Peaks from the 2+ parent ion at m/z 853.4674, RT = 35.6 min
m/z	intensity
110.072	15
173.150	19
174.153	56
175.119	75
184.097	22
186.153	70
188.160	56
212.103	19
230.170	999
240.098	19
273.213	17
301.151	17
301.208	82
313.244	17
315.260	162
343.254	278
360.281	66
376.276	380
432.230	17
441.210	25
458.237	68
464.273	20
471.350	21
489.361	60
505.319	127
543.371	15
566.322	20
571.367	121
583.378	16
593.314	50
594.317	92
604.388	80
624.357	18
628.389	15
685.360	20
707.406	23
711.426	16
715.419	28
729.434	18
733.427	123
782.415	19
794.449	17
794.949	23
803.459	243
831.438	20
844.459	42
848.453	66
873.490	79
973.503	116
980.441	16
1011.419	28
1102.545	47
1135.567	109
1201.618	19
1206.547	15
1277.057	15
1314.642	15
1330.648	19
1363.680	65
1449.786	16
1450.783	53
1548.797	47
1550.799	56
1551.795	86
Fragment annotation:
376.28: y1 +K[TMT6plex]
505.32: y2 +E
604.39: y3 +V
733.43: y4 +E
848.45: y5 +D
1135.57: y8 +GTE
1363.68: y9 +K[Succinyl]
343.25: b1 +[TMT6plex]-L
571.37: b2 +K[Succinyl]
628.39: b3 +G
729.43: b4 +T
973.50: b6 +ED
1102.55: b7 +E
1201.62: b8 +V
1330.65: b9 +E
715.42: y4-H2O
831.44: y5-NH3
711.43: b4-H2O
315.26: a1
543.37: a2
844.46: p-H2O++
230.17: whole tag
ID: [TMT6plex]-LK[Succinyl]GTEDEVEK[TMT6plex]
Assignment confidence: 90%
Next best: nothing close
Mods: a TMT 6/10/11-plex tag on the N-terminus, succinylation on K2 and a TMT 6/10/11-plex tag on K10 | Precursor error: +0.9 ppm | Intensity explained: 62% | Measured neutral mass: 1704.920 Da

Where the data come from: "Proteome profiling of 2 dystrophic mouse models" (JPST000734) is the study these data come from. organism=Mus musculus. Recorded for this sample: strain: C57BL/6 background; material: tibialis anterior muscle; health: mixed: healthy and Duchenne muscular dystrophy models; time: 80 weeks of age; multiplexed genotypes: wild type, mdx, mdx52 (3 mice each); fraction: IEF fraction 15. Digestion of the proteins employed trypsin. Fragment spectra were generated by HCD and measured on Q Exactive.